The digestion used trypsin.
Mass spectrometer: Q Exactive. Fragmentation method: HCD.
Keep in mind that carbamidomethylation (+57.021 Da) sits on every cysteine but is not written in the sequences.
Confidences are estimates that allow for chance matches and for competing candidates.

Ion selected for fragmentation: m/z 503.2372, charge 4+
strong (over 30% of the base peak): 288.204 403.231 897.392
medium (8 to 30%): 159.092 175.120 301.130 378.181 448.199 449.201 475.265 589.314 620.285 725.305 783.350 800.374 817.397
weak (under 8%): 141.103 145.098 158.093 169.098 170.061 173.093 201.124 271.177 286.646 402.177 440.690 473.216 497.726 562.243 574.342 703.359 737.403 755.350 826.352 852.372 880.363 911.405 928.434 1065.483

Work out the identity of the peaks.
mz,ion
175.120,y1
288.204,y2
403.231,y3
589.314,y4
703.359,y5
817.397,y6
173.093,b2
473.216,b4
620.285,b5
783.350,b6
897.392,b7
449.201,b7++
497.726,b8++
1065.483,b9
158.093,y1-NH3
271.177,y2-NH3
286.646,y4-NH3++
800.374,y6-NH3
928.434,y7-NH3
880.363,b7-NH3
440.690,b7-NH3++
145.098,a2
755.350,a6
141.103,internal-PA-CO
169.098,internal-PA
301.130,internal-YH
402.177,internal-TYH
448.199,internal-YHF
562.243,internal-HFYN
159.092,imm. W

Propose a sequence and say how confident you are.
ATYHFYNPAQNNWDLR
Reliability: secure